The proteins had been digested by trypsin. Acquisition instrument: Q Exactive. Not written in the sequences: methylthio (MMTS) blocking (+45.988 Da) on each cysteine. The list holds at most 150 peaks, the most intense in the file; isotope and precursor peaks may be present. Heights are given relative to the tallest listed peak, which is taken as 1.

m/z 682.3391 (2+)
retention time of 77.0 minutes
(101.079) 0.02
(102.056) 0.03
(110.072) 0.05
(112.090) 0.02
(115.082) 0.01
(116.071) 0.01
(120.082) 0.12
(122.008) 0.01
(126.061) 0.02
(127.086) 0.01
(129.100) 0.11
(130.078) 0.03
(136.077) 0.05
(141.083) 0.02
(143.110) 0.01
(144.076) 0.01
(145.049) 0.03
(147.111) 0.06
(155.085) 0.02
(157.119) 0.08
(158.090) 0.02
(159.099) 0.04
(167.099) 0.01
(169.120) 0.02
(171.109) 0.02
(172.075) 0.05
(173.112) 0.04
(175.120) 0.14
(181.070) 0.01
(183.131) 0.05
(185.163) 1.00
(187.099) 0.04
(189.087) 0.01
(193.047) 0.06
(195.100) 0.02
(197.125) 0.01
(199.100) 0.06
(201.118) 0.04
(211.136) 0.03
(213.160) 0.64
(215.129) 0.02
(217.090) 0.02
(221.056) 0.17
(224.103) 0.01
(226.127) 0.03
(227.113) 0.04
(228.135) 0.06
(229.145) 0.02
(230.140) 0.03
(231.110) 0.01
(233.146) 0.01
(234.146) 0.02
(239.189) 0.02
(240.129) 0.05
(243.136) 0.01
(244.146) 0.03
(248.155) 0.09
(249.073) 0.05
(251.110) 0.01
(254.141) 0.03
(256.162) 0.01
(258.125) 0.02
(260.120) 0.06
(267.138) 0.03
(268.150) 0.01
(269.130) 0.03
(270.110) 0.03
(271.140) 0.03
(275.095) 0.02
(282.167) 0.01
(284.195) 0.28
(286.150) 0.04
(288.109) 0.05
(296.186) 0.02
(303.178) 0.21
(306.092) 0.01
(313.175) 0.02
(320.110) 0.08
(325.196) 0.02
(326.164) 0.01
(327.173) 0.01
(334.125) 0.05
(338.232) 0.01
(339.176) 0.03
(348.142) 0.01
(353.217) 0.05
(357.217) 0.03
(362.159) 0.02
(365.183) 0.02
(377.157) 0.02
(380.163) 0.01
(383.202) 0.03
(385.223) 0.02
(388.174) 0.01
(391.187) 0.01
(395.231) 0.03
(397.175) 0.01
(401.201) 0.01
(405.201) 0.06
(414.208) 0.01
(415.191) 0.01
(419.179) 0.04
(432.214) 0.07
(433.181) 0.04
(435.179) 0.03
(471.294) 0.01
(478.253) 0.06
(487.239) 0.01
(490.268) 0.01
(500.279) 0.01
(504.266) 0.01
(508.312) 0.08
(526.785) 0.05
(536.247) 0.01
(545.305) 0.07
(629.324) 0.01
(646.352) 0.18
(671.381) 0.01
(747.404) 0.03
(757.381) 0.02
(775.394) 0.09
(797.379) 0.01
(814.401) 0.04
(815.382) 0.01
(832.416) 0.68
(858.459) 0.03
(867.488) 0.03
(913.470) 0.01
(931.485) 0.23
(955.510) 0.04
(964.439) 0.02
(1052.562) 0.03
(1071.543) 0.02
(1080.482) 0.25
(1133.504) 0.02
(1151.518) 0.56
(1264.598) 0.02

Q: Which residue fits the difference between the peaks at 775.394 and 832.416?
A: The spacing of 57.022 matches glycine (G), whose residue mass is 57.021.

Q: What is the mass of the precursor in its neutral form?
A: It comes to 1362.664 Da, via (m/z − 1.00728) × 2.

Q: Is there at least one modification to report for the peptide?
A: No, there is none to report.

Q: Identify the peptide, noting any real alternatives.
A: VIACVGETLEQR [0.99]

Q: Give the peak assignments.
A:
175.120,y1
303.178,y2
545.305,y4
646.352,y5
775.394,y6
832.416,y7
931.485,y8
1080.482,y9
1151.518,y10
1264.598,y11
213.160,b2
284.195,b3
158.090,y1-NH3
286.150,y2-NH3
414.208,y3-H2O
629.324,y5-NH3
757.381,y6-H2O
814.401,y7-H2O
815.382,y7-NH3
913.470,y8-H2O
1133.504,y10-H2O
185.163,a2
243.136,internal LE
249.073,internal CV
306.092,internal CVG
320.110,internal ACV
334.125,internal IAC
401.201,internal GETL
102.056,imm(E)

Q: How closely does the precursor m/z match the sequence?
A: The error is +0.1 ppm, given a calculated m/z of 682.3391.

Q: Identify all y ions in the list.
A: y1, y2, y4, y5, y6, y7, y8, y9, y10 and y11.